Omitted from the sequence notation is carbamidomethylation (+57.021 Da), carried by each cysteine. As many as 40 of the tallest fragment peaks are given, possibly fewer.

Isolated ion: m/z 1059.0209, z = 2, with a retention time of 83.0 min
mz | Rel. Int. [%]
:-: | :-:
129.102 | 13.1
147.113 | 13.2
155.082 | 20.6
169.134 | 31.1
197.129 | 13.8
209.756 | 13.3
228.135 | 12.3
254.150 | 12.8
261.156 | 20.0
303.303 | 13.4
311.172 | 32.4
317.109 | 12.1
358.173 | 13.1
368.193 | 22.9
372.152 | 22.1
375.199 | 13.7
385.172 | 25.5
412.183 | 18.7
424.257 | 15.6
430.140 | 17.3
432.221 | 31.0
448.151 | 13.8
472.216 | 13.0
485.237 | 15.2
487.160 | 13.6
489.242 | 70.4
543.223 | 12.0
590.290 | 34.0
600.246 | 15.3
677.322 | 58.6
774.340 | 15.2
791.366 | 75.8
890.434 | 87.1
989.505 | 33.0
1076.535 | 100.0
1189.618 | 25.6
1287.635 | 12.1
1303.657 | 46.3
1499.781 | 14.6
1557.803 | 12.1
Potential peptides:
  LSGDGMGPVNISVVNSTGGNGGK (prob. 99%)
Elemental formula: C86H145N27O33S | Explained intensity: 85% | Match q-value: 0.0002 | Species: Mus musculus | Neutral mass: 2116.027 Da | Residues the ladder does not order: L1-G7, P8-V9
Ions assigned: y1-H2O (129.102); y1 (147.113); int. GP (155.082); int. PV-CO (169.134); int. PV (197.129); int. NI (228.135); int. GPV (254.150); y3 (261.156); int. PVN (311.172); int. SGDG (317.109); y4-NH3 (358.173); int. GPVN (368.193); y4 (375.199); b5-H2O (412.183); int. PVNI (424.257); y5 (432.221); y6-NH3 (472.216); y6 (489.242); b6-H2O (543.223); y7 (590.290); b7-H2O (600.246); y8 (677.322); y9-NH3 (774.340); y9 (791.366); y10 (890.434); y11 (989.505); y12 (1076.535); y13 (1189.618); y14 (1303.657); y16 (1499.781)

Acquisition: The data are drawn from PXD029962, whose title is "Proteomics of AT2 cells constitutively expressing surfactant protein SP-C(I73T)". Sample source (organism): Mus musculus. Experimental condition: strain: C57BL/6J; material: isolated lung alveolar type 2 cells; genotype: wild type (WT/CreERT). Cleaved with trypsin. Setup: Q Exactive HF, HCD.